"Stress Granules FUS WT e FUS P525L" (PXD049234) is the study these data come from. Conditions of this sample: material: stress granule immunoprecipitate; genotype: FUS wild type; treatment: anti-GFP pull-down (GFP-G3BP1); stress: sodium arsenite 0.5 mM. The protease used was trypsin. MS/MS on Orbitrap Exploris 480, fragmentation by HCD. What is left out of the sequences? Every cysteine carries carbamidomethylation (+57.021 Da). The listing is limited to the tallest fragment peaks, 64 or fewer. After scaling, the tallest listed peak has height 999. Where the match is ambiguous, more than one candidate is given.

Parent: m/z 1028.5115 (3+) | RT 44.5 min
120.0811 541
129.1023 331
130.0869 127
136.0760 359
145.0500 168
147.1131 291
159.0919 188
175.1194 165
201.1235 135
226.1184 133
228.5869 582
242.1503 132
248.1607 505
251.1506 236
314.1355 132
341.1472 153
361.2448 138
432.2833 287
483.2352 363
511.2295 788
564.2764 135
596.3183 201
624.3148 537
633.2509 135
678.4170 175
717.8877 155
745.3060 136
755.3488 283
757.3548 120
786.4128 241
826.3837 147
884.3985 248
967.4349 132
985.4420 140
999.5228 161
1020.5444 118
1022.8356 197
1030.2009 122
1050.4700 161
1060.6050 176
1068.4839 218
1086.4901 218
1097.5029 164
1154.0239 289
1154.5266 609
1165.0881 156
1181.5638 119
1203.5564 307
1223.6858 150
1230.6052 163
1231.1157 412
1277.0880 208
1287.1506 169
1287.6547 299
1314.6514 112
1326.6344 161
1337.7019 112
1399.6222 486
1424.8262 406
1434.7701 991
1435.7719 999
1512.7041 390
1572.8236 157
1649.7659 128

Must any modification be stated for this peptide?
Yes. Modification(s): cyclisation to pyroglutamate on the N-terminus.

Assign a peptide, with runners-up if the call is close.
[Gln->pyro-Glu]-QVYHLMETTPTDIHPDSMLNVFVALTK
P(correct): 99%

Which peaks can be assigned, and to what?
147.1131 y1 | 248.1607 y2 | 361.2448 y3 | 432.2833 y4 | 678.4170 y6 | 1337.7019 y12 | 1434.7701 y13 | 717.8877 y13²⁺ | 786.4128 y14²⁺ | 999.5228 y18²⁺ | 1165.0881 y21²⁺ | 1230.6052 y22²⁺ | 1287.1506 y23²⁺ | 511.2295 b4 | 624.3148 b5 | 755.3488 b6 | 884.3985 b7 | 985.4420 b8 | 1086.4901 b9 | 1399.6222 b12 | 1512.7041 b13 | 1649.7659 b14 | 1154.0239 b20²⁺ | 1203.5564 b21²⁺ | 1277.0880 b22²⁺ | 1326.6344 b23²⁺ | 129.1023 y1-H2O | 130.0869 y1-NH3 | 967.4349 b8-H2O | 1068.4839 b9-H2O | 483.2352 a4 | 596.3183 a5 | 1022.8356 precursor-NH3³⁺ | 251.1506 int. HL | 314.1355 int. PTD | 564.2764 int. PTDIH | 120.0811 Imm-F | 136.0760 Imm-Y | 1154.5266 b20²⁺ 13C | 1231.1157 y22²⁺ 13C | 1287.6547 y23²⁺ 13C | 1435.7719 y13 13C

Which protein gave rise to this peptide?
TBC1 domain family member 31 (TBC1D31, Q96DN5), residues 645 to 671.